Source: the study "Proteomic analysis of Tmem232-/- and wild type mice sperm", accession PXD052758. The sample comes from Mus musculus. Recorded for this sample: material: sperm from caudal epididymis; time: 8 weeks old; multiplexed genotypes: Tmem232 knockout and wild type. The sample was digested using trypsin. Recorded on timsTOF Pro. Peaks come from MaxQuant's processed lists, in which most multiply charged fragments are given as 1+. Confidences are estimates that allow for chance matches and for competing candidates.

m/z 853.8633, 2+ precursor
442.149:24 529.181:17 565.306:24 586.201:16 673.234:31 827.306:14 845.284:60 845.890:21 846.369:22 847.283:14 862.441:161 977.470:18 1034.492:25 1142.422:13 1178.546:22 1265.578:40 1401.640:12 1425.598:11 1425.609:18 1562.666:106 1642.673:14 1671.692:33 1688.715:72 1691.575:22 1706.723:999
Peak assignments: 442.149 -> b4, 529.181 -> b5, 565.306 -> y4, 586.201 -> b6, 673.234 -> b7, 845.284 -> b9, 862.441 -> y7, 977.470 -> y8, 1034.492 -> y9, 1142.422 -> b12, 1178.546 -> y11, 1265.578 -> y12, 1425.609 -> y13, 1562.666 -> y14, 1706.723 -> parent
Matches:
  GSHC(+57.02)SGSGDPAEYNLR | 0.99
PTMs: carbamidomethylation on C4
Calculated monoisotopic mass: 1705.7114 Da
Share of listed intensity explained: 87%
Backbone bonds with an ion: 9 of 15
Neutral mass: 1705.712 Da
Stretches of unproven order: G1-S2, P10-E12, Y13-R16